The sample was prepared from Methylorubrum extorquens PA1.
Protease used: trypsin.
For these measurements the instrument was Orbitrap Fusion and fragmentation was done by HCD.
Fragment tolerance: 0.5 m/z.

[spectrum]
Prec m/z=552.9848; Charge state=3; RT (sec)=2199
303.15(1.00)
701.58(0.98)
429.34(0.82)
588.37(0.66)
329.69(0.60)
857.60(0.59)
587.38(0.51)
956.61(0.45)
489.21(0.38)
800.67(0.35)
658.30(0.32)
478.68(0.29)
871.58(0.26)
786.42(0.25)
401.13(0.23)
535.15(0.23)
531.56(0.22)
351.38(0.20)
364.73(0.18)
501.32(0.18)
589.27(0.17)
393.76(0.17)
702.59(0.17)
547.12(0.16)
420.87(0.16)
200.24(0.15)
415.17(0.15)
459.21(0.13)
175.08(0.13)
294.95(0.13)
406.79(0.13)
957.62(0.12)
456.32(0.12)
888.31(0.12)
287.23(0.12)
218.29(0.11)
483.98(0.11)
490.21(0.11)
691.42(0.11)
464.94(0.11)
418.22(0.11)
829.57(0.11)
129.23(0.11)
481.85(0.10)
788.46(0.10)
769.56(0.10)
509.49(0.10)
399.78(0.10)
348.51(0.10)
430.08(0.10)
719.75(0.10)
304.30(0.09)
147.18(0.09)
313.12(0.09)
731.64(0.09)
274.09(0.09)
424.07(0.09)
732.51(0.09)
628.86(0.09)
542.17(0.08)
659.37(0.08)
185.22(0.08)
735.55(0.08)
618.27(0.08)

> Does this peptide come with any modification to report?
No, nothing to report.

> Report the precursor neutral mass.
In daltons, 1655.933, from (m/z − 1.00728) × 3.

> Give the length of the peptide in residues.
It contains 15 residues.

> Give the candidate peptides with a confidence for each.
RDTTLAQAVIVADKR, probability 0.99

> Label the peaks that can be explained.
175.08 y1
303.15 y2
418.22 y3
489.21 y4
588.37 y5
701.58 y6
800.67 y7
871.58 y8
587.38 b5
658.30 b6
329.69 b6^2+
786.42 b7
393.76 b7^2+
857.60 b8
956.61 b9
456.32 b4-18
129.23 a1
401.13 y7^2+ or y3-17
429.34 b8^2+ or y12^3+
547.12 p-18^3+
490.21 y4 isotope
589.27 y5 isotope
659.37 b6 isotope
702.59 y6 isotope
957.62 b9 isotope

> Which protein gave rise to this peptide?
Phosphate-specific transport system accessory protein PhoU (phoU, A0A1S1P8I1), residues 41 to 55.

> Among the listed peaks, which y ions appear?
y1, y2, y3, y4, y5, y6, y7 and y8.